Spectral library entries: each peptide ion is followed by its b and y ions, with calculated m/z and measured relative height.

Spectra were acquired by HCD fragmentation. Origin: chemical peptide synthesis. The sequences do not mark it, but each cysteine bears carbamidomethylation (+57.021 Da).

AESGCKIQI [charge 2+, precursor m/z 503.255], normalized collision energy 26
132.10  50 <y1>
201.09  64 <b2>
260.16  41 <y2>
288.12  7 <b3>
403.22  16 <y7++>
437.71  13 <b8++>
633.27  10 <b6>
661.37  14 <y5>
718.39  16 <y6>
746.35  28 <b7>
805.42  100 <y7>
874.41  25 <b8>

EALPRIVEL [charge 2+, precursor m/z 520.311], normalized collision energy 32
132.10  24 <y1>
201.09  32 <b2>
261.14  3 <y2>
314.17  2 <b3>
360.21  1 <y3>
363.73  3 <y6++>
420.27  1 <y7++>
567.32  3 <b5>
629.40  5 <y5>
680.41  4 <b6>
726.45  100 <y6>
779.48  13 <b7>
839.53  17 <y7>
908.52  13 <b8>
910.57  4 <y8>

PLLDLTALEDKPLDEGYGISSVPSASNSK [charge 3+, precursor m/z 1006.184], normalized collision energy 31
147.11  1 <y1>
211.14  40 <b2>
234.14  4 <y2>
324.23  13 <b3>
345.67  2 <y7++>
348.19  6 <y3>
435.22  12 <y4>
439.26  45 <b4>
506.26  6 <y5>
552.34  12 <b5>
593.29  4 <y6>
653.39  8 <b6>
653.87  1 <b12++>
690.34  100 <y7>
710.41  1 <b13++>
724.42  9 <b7>
767.92  2 <b14++>
789.41  8 <y8>
832.44  1 <b15++>
837.51  5 <b8>
860.95  1 <b16++>
876.44  10 <y9>
904.44  3 <y18++>
942.49  1 <b17++>
963.47  29 <y10>
966.55  3 <b9>
968.49  3 <y19++>
971.00  4 <b18++>
1026.00  2 <y20++>
1027.54  1 <b19++>
1071.05  1 <b20++>
1076.56  5 <y11>
1081.58  4 <b10>
1090.52  3 <y21++>
1133.58  14 <y12>
1147.06  4 <y22++>
1182.58  4 <y23++>
1209.67  2 <b11>
1212.63  1 <b23++>
1233.11  6 <y24++>
1289.65  2 <y25++>
1296.64  3 <y13>
1347.16  3 <y26++>
1353.66  4 <y14>
1403.70  4 <y27++>
1419.81  1 <b13>
1460.25  1 <y28++>
1482.71  3 <y15>
1534.84  1 <b14>
1597.73  1 <y16>
1663.88  1 <b15>
1807.87  3 <y18>

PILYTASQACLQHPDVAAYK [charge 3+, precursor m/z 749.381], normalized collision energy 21
147.11  7 <y1>
211.14  67 <b2>
310.18  4 <y2>
324.23  44 <b3>
450.73  4 <y8++>
487.29  18 <b4>
571.30  4 <y10++>
588.34  9 <b5>
651.32  6 <y11++>
659.38  7 <b6>
666.35  3 <y6>
686.84  8 <y12++>
742.37  8 <b13++>
750.87  7 <y13++>
763.40  16 <y7>
794.38  33 <y14++>
829.90  33 <y15++>
848.41  4 <b15++>
880.43  53 <y16++>
897.95  4 <b16++>
900.46  5 <y8>
933.46  4 <b17++>
961.96  63 <y17++>
1018.50  100 <y18++>
1028.52  4 <y9>
1075.04  6 <y19++>

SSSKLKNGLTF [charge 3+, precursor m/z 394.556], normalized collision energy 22
166.09  100 <y1>
175.07  11 <b2>
267.13  16 <y2>
458.27  8 <b9++>
504.30  21 <y9++>
508.79  32 <b10++>
547.81  23 <y10++>

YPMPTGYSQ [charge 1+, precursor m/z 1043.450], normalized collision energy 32
147.08  8 <y1>
234.11  17 <y2>
261.12  21 <b2>
392.16  7 <b3>
397.17  4 <y3>
454.19  6 <y4>
489.22  5 <b4>
555.24  5 <y5>
590.26  5 <b5>
647.29  15 <b6>
652.29  100 <y6>
783.33  13 <y7>
810.35  10 <b7>
880.39  16 <y8>

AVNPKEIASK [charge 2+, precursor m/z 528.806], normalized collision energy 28
147.11  15 <y1>
171.11  38 <b2>
234.14  16 <y2>
285.16  27 <b3>
305.18  7 <y3>
338.21  2 <y6++>
386.73  16 <y7++>
418.27  8 <y4>
443.75  93 <y8++>
493.29  18 <y9++>
510.30  1 <b5>
547.31  8 <y5>
639.35  7 <b6>
675.40  6 <y6>
752.43  5 <b7>
772.46  100 <y7>
823.47  13 <b8>
886.50  51 <y8>
910.50  6 <b9>

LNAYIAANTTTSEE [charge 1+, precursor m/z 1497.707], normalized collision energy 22
462.23  14 <b4>
575.32  14 <b5>
646.36  25 <b6>
717.39  54 <b7>
781.32  71 <y7>
831.44  48 <b8>
852.36  63 <y8>
923.40  100 <y9>
932.48  72 <b9>
1033.53  41 <b10>
1036.48  39 <y10>
1134.58  46 <b11>
1199.54  19 <y11>
1221.61  34 <b12>
1270.58  24 <y12>
1350.65  53 <b13>

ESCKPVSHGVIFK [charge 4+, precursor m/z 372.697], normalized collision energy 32
147.11  82 <y1>
217.08  2 <b2>
294.18  100 <y2>
328.53  22 <y9+++>
350.71  48 <y6++>
371.23  4 <y10+++>
394.23  63 <y7++>
407.27  36 <y3>
424.57  12 <y11+++>
443.76  34 <y8++>
453.58  9 <y12+++>
491.72  3 <b9++>
492.29  81 <y9++>
506.33  11 <y4>
556.33  5 <y10++>
563.36  67 <y5>
700.41  24 <y6>
787.45  74 <y7>
886.51  19 <y8>
983.57  6 <y9>

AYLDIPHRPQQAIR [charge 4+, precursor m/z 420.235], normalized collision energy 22
175.12  1 <y1>
235.11  9 <b2>
288.20  1 <y2>
335.86  1 <y8+++>
348.19  1 <b3>
356.71  1 <y6++>
359.24  1 <y3>
368.21  15 <y9+++>
405.91  13 <y10+++>
434.76  2 <y7++>
444.25  8 <y11+++>
463.22  1 <b4>
481.94  100 <y12+++>
487.30  1 <y4>
503.29  6 <y8++>
536.30  23 <y13+++>
551.82  69 <y9++>
608.36  7 <y10++>
665.87  15 <y11++>
712.41  1 <y6>
722.41  1 <y12++>

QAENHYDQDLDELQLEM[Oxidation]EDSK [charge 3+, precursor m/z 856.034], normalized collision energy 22
147.11  5 <y1>
200.10  1 <b2>
234.14  12 <y2>
349.17  7 <y3>
434.19  2 <y7++>
478.21  8 <y4>
498.22  8 <y8++>
551.22  13 <b9++>
554.76  16 <y9++>
607.76  10 <b10++>
619.28  3 <y10++>
625.25  20 <y5>
665.27  26 <b11++>
676.80  2 <y11++>
729.79  96 <b12++>
754.29  52 <y6>
786.33  39 <b13++>
850.36  100 <b14++>
867.38  62 <y7>
906.91  31 <b15++>
971.43  17 <b16++>
995.43  54 <y8>
1044.94  8 <b17++>
1101.42  6 <b9>
1108.52  21 <y9>
1166.98  7 <b19++>
1214.51  11 <b10>
1237.56  8 <y10>
1329.53  5 <b11>
1352.59  13 <y11>
1458.58  12 <b12>
1571.66  6 <b13>